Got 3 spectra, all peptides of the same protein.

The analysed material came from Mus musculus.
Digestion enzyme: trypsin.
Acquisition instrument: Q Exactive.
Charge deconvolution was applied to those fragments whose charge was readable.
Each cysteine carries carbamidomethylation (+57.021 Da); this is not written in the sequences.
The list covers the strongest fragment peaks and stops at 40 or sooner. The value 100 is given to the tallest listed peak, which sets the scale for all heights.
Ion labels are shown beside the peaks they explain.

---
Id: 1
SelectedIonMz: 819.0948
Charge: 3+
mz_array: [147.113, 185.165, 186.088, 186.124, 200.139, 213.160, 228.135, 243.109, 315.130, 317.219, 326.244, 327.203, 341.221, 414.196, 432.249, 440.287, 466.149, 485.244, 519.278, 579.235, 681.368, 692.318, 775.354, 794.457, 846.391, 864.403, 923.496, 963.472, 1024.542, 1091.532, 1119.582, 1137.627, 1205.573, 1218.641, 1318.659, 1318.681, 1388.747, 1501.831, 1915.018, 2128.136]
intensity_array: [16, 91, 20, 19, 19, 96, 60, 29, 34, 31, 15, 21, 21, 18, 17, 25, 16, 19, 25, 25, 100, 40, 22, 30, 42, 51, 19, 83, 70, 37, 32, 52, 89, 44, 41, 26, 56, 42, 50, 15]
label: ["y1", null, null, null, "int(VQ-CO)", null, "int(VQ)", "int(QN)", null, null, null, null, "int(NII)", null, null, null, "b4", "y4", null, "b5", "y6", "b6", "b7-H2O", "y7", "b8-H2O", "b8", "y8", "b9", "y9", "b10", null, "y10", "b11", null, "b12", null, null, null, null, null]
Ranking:
* [Gln->pyro-Glu]-QCGHLITAVQNIITELPVNSHK | 0.99

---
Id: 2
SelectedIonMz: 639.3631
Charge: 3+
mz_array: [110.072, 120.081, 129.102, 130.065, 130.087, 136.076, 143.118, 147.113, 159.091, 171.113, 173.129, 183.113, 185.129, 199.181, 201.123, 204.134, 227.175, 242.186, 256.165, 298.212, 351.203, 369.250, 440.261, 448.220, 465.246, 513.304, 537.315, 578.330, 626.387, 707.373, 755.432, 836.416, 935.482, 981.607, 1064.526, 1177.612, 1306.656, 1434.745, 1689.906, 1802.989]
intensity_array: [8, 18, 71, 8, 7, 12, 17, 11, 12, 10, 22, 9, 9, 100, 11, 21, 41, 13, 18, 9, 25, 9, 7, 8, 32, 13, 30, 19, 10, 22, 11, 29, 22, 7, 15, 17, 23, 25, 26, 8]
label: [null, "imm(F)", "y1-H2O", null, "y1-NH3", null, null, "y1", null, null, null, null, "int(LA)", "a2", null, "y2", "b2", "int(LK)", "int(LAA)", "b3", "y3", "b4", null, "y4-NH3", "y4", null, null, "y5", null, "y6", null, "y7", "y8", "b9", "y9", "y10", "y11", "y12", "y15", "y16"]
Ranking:
* ILAALKELEVEEINFGK | 0.99

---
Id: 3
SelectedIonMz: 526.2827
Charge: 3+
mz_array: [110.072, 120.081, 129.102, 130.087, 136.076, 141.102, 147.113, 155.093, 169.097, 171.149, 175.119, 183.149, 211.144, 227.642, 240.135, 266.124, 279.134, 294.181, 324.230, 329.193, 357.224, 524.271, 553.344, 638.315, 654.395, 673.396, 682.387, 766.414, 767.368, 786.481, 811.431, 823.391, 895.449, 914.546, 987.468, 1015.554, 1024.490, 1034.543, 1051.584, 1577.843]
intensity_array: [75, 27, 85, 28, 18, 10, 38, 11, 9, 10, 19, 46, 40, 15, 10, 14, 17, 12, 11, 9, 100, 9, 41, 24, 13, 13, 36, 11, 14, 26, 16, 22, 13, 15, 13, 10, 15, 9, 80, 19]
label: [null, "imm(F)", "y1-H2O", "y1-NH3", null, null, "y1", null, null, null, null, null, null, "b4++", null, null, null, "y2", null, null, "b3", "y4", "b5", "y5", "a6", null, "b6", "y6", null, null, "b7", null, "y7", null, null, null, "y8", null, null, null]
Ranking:
* RSLPVEEKNETFK | 0.99

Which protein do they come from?
Ankyrin repeat, SAM and basic leucine zipper domain-containing protein 1 (Asz1, Q8VD46).

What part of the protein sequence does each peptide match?
RSLPVEEKNETFK (39-51), ILAALKELEVEEINFGK (326-342), QCGHLITAVQNIITELPVNSHK (366-387).

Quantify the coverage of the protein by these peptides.
In residues: 52 of 475, or 11%.